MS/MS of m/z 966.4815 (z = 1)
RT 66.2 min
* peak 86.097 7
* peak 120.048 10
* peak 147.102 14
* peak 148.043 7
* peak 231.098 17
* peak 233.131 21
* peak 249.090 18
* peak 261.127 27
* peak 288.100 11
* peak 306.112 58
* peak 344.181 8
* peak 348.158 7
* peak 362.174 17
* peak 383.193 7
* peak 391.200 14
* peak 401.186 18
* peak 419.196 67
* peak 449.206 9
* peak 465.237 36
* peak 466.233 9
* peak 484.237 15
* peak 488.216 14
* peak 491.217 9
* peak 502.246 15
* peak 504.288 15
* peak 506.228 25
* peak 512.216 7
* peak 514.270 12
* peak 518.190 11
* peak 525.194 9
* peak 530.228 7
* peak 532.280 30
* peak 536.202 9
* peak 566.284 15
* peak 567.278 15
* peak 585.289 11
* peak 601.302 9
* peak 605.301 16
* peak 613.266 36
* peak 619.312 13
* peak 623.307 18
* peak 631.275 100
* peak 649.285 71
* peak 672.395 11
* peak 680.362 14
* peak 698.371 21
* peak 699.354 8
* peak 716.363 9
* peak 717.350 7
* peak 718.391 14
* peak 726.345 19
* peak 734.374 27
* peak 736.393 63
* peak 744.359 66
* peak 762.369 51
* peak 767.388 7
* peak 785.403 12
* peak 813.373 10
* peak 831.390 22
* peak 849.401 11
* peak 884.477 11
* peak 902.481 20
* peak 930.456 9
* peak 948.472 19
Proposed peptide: TEIGTM(ox)ISV
ID confidence: 0.99
Modified residues: oxidation on M6
Molecular formula: C40H71N9O16S
Calculated mass: 965.4739 Da
Share of listed intensity explained: 69%
Taxon: Homo sapiens
Precursor neutral mass: 965.474 Da
Order not shown by the fragments: T1-E2
Ions assigned: 86.097: immonium L/I | 231.098: b2 | 233.131: int. M(ox)I-CO | 249.090: int. TM(ox) | 261.127: int. M(ox)I | 288.100: int. GTM(ox)-H2O | 306.112: int. GTM(ox) | 344.181: b3 | 348.158: int. M(ox)IS | 362.174: int. TM(ox)I | 383.193: b4-H2O | 419.196: int. IGTM(ox) | 449.206: int. TM(ox)IS | 465.237: y4 | 484.237: b5-H2O | 502.246: b5 | 566.284: y5 | 585.289: b6-CH4SO | 605.301: y6-H2O | 623.307: y6 | 631.275: b6-H2O | 649.285: b6 | 672.395: y7-CH4SO | 698.371: b7-CH4SO | 734.374: a7 | 736.393: y7 | 744.359: b7-H2O | 762.369: b7 | 785.403: b8-CH4SO | 831.390: b8-H2O | 849.401: b8 | 902.481: p-CH4SO | 948.472: p-H2O

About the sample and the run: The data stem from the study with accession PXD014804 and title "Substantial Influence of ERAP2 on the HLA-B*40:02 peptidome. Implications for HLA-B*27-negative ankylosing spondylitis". The sample was sourced from Homo sapiens. The sample: strain: HMy2.C1R transfected with HLA-B*40:02; material: B lymphoblastoid cells; extract: HLA class I-bound peptides (W6/32 immunoaffinity, acid elution). The experiment did not involve protease digestion of the sample. Spectra were acquired by HCD fragmentation; the instrument was Q Exactive.